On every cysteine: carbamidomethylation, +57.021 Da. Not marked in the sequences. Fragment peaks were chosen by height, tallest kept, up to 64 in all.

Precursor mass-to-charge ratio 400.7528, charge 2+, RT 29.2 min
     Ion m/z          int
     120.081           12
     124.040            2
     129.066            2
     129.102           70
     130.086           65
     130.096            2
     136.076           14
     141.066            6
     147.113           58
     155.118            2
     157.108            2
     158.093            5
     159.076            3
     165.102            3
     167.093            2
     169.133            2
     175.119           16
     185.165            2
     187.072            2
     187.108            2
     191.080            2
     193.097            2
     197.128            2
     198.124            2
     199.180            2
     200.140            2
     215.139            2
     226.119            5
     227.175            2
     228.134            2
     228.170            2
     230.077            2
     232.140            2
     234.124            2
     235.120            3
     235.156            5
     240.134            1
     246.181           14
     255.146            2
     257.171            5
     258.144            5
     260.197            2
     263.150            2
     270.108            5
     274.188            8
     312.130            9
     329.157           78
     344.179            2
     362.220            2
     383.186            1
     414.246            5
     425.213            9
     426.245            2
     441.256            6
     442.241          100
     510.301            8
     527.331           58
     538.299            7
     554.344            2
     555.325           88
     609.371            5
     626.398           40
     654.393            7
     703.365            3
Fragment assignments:
129.102,y1-H2O
130.086,y1-NH3
147.113,y1
199.180,int(LL-CO)
227.175,int(LL)
228.170,y2-H2O
246.181,y2
312.130,b3-NH3
329.157,b3
414.246,a4
425.213,b4-NH3
442.241,b4
527.331,a5
538.299,b5-NH3
555.325,b5
626.398,a6
654.393,b6
Candidates, best first:
1) RGDLLVK | strong, 85%
Elemental formula: C35H65N11O10
Mass error: -0.7 ppm
Share of listed intensity explained: 78%
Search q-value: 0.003
Species: Treponema denticola
Observed mass: 799.491 Da
Stretches of unproven order: R1-D3

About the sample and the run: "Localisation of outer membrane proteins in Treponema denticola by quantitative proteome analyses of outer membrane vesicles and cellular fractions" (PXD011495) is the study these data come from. Sample source (organism): Treponema denticola ATCC 35405. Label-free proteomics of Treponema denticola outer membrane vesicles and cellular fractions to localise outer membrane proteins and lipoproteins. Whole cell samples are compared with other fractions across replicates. The sample: strain: ATCC 35405. enzyme=trypsin. Data were collected on Q Exactive.